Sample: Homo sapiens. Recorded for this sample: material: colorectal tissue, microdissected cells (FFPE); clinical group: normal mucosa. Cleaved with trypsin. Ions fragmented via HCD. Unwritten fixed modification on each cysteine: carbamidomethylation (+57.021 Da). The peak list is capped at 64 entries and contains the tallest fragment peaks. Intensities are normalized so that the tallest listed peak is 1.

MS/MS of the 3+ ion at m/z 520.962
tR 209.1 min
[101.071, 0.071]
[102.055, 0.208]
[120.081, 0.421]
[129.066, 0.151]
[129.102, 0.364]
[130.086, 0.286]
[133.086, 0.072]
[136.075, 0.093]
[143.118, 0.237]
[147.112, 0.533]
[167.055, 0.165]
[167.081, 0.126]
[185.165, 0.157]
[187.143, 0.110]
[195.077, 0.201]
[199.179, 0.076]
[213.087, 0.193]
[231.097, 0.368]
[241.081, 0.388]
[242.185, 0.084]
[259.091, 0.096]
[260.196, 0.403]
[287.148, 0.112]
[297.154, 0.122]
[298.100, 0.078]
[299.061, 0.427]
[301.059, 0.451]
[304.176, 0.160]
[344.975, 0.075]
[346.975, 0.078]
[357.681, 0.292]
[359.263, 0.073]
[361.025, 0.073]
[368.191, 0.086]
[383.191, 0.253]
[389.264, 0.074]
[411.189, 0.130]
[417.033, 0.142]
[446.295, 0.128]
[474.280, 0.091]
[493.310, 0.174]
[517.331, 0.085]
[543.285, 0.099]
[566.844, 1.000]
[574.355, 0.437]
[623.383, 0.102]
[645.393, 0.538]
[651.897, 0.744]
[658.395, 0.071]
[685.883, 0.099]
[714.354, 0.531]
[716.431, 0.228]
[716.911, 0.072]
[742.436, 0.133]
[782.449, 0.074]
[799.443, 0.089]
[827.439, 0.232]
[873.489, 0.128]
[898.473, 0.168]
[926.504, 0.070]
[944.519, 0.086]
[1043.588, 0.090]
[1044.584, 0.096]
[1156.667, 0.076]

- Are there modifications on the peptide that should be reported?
  No, there is none to report.

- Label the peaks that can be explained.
  147.112  y1
260.196  y2
359.263  y3
446.295  y4
517.331  y5
574.355  y6
645.393  y7
716.431  y8
493.310  y10²⁺
566.844  y11²⁺
623.383  y12²⁺
651.897  y13²⁺
259.091  b2
129.102  y1-H2O
130.086  y1-NH3
242.185  y2-H2O
241.081  b2-H2O
298.100  b3-H2O
411.189  b4-H2O
714.354  b6-H2O
357.681  b6-H2O²⁺
827.439  b7-H2O
898.473  b8-H2O
102.055  a1
231.097  a2
101.071  internal AG-CO
129.066  internal AG
304.176  internal FR
474.280  internal GLFR
120.081  F immonium

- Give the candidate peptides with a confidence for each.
  EEGLFRLAAGASVLK
ID confidence: near certain, 99%
Lower-ranked matches: n/a

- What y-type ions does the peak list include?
  y1, y2, y3, y4, y5, y6, y7, y8, y10, y11, y12 and y13.

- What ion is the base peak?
  The annotation at m/z 566.844 is y11²⁺, which stands for the last 11 residues (FRLAAGASVLK), charge 2+.

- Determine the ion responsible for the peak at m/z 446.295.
  Assignment for m/z 446.295: y4, i.e. the last 4 residues (SVLK), charge 1+.

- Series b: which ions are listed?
  b2.